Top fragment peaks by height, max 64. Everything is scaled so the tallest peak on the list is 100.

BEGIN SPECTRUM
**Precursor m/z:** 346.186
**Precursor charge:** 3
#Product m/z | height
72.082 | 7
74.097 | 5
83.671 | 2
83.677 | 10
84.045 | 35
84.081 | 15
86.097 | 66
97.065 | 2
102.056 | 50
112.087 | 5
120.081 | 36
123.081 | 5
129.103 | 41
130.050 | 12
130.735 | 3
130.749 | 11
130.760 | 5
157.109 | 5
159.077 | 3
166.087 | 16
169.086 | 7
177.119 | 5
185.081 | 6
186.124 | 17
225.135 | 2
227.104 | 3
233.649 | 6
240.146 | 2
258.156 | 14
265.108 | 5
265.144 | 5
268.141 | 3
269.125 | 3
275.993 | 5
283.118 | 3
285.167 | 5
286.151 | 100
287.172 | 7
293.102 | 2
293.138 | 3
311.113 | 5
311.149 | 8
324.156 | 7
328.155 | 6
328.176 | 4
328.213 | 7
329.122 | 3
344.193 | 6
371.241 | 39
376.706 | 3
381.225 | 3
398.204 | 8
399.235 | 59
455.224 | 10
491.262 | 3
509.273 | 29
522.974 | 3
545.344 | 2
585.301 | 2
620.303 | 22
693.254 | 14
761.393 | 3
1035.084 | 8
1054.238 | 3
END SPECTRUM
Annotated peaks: y1 = 166.087 | y3 = 324.156 | y5 = 509.273 | b2 = 286.151 | b3 = 399.235 | b5 = 585.301 | y5-18 = 491.262 | y6-18 = 620.303 | y6-17^2 = 311.149 | b2-18 = 268.141 | b2-17 = 269.125 | b3-18 = 381.225 | a2 = 258.156 | a3 = 371.241 | internal TG = 159.077 | internal GK = 186.124 | internal GKT = 287.172 | internal GKTG = 344.193 | immonium E-18 = 84.045 | immonium K-17 = 84.081 | immonium L/I = 86.097 | immonium E = 102.056 | immonium R-17 = 112.087 | immonium F = 120.081
Best match: RELEGKTGF
Certainty: confident
Modified residues: none
Chemical formula: C45H73N13O15
Backbone bonds with an ion: 6 of 8
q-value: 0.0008
Protein match: Calcineurin B homologous protein 3 (TESC, Q96BS2)
Protein positions: 12-20
Species: Homo sapiens

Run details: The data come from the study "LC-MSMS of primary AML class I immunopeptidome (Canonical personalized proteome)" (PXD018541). The material is from Homo sapiens. About 98 million thawed leukemic blasts were snap-frozen. MHC class I peptides were immunopurified and analysed by label-free LC-MS/MS on a Q Exactive HF, mostly in two technical replicates per sample. Sample details: material: leukemic blasts; clinical group: acute myeloid leukemia; extract: MHC class I peptides. The peptides under study were measured in the absence of a protease digestion step. The instrument was Q Exactive HF.